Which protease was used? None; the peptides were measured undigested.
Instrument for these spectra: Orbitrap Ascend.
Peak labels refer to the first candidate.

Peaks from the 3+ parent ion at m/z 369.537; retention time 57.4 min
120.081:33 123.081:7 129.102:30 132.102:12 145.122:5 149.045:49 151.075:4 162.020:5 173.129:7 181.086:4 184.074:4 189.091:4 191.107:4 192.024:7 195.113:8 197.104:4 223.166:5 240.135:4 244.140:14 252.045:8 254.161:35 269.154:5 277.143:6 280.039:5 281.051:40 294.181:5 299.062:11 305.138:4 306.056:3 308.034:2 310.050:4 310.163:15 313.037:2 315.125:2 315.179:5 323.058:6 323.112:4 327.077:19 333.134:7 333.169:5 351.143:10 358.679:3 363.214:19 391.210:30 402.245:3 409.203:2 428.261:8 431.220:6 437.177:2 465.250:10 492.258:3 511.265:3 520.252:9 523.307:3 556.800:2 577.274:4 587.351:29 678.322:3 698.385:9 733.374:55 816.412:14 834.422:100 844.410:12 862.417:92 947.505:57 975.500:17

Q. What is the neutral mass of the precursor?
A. That works out to 1105.589 Da: (m/z − 1.00728) × 3.

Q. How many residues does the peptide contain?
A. Residue count: 9.

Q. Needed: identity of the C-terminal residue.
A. Leucine or isoleucine, symbol L/I.

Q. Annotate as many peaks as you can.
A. y1 (132.102) | y5 (587.351) | y5++ (294.181) | b2 (244.140) | b3 (391.210) | b4 (520.252) | b5 (577.274) | b6 (733.374) | b7 (862.417) | b8 (975.500) | y6-H2O (698.385) | b6-NH3++ (358.679) | b7-H2O (844.410) | a3 (363.214) | a4 (492.258) | a7 (834.422) | a8 (947.505) | F immonium (120.081)

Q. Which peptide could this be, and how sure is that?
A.
#1 RSFEGRELL (99%)

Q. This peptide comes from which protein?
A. Carboxypeptidase E (CPE, P16870), residues 81 to 89.

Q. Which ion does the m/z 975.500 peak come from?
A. Peak at m/z 975.500, assigned b8: the first 8 residues (RSFEGREL), charge 1+.